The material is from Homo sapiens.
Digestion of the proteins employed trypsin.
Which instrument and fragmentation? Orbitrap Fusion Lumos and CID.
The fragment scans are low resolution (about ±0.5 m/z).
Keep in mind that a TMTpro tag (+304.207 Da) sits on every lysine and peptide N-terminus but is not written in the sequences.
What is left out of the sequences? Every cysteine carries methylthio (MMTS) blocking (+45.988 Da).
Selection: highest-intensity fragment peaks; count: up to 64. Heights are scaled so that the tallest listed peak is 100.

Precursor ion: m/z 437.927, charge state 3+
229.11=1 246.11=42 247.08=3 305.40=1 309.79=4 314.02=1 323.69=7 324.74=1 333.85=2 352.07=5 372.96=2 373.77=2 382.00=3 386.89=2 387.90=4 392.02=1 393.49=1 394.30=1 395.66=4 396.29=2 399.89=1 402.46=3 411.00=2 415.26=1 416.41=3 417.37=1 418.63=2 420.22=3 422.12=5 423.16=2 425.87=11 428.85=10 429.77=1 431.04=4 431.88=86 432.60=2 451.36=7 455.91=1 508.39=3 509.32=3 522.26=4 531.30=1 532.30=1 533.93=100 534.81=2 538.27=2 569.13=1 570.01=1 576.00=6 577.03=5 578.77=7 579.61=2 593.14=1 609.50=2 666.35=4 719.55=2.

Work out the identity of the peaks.
451.36 -> y1, 522.26 -> y2, 666.35 -> y4, 402.46 -> y5^2, 395.66 -> b5^2

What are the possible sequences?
{"FGHGSAK": 0.95}

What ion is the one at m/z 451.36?
m/z: 451.36 | Ion: y1 | Description: the last residue (K), charge 1+

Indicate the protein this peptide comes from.
ATP-binding cassette sub-family F member 2 (ABCF2, Q9UG63), residues 345 to 351.

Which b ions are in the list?
b5.